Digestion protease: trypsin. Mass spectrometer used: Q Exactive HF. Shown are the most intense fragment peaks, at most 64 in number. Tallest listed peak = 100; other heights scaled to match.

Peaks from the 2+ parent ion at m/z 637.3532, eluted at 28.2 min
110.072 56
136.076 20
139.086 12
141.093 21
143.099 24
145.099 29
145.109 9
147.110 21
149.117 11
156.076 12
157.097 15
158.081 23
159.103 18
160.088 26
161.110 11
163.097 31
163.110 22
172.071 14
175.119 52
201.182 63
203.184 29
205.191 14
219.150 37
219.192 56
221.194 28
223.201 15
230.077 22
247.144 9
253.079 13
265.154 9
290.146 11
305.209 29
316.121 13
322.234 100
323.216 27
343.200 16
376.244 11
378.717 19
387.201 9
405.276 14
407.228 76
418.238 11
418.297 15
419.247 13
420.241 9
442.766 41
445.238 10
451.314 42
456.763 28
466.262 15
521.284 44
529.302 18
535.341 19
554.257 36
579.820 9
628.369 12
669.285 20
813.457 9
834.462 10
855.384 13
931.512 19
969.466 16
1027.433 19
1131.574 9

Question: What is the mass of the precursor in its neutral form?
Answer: 1272.692 Da, which is the difference m/z − 1.00728 multiplied by 2.

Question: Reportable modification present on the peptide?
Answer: Yep: an iTRAQ 8-plex tag on the N-terminus.

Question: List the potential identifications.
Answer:
* [+304.2054]-SHVGAGVELT: 98%

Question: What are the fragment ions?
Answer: 407.228 b6 2+, 110.072 imm. H, 521.284 b8 2+, 456.763 b7 2+, 378.717 b5 2+, 529.302 b2, 628.369 b3, 813.457 b6